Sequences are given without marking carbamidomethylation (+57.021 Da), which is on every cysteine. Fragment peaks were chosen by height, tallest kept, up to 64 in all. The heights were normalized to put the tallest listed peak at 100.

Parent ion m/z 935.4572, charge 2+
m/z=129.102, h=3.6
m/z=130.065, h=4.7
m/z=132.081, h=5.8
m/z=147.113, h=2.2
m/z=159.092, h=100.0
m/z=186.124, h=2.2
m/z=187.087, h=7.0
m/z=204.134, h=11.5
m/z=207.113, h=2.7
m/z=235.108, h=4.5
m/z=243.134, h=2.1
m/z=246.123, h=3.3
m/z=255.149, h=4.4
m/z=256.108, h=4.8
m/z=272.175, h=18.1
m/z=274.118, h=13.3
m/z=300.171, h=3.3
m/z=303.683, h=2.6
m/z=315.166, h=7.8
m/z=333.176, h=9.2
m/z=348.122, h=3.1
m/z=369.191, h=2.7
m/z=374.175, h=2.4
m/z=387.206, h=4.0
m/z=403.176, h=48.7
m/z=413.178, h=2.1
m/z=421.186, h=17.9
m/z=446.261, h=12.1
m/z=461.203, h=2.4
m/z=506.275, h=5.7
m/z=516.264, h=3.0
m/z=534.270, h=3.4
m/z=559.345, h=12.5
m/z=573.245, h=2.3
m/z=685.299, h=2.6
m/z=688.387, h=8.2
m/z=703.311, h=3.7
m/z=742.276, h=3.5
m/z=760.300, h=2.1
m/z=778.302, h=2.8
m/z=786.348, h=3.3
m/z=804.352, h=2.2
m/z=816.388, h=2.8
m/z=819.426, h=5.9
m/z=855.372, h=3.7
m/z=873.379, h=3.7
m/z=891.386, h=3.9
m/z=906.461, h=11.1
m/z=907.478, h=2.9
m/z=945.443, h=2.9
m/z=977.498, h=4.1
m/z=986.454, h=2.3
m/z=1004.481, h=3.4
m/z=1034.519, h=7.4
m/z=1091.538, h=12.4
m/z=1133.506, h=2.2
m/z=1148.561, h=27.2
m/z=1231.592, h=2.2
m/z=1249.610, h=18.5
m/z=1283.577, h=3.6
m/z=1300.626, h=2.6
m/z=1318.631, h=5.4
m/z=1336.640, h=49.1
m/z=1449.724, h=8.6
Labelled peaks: y1 at 147.113 | y2 at 204.134 | y3 at 333.176 | y4 at 446.261 | y5 at 559.345 | y6 at 688.387 | y7 at 819.426 | y8 at 906.461 | y9 at 977.498 | y10 at 1034.519 | y11 at 1091.538 | y12 at 1148.561 | y13 at 1249.610 | y14 at 1336.640 | y15 at 1449.724 | b2 at 235.108 | b3 at 421.186 | b4 at 534.270 | y1-H2O at 129.102 | y2-H2O at 186.124 | y3-H2O at 315.166 | y13-H2O at 1231.592 | y14-H2O at 1318.631 | b3-H2O at 403.176 | b4-H2O at 516.264 | a2 at 207.113 | a4 at 506.275 | internal EL at 243.134 | internal SW-CO at 246.123 | internal SW-H2O at 256.108 | internal WI-CO at 272.175 | internal SW at 274.118 | internal WI at 300.171 | internal SME at 348.122 | internal MEL at 374.175 | internal SMEL at 461.203 | immonium W at 159.092
Best match: FSWISTGGGASMELLEGK
Assignment confidence: 99%
Next best: none
Modified residues: none
Formula: C83H128N20O27S
Precursor error: +1.1 ppm
Matched intensity: 84%
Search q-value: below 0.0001
Source protein: Phosphoglycerate kinase (pgk, Q8DVV2)
Position in protein: 370-387
Taxon: Streptococcus mutans

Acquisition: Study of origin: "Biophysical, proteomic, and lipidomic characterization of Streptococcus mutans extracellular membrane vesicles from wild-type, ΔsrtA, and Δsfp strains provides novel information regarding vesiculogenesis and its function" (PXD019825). Material from Streptococcus mutans serotype C was analysed. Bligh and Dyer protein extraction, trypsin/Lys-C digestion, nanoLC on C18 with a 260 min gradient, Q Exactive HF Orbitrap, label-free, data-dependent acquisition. Enzyme used for proteolysis: trypsin. Instrument = Q Exactive HF.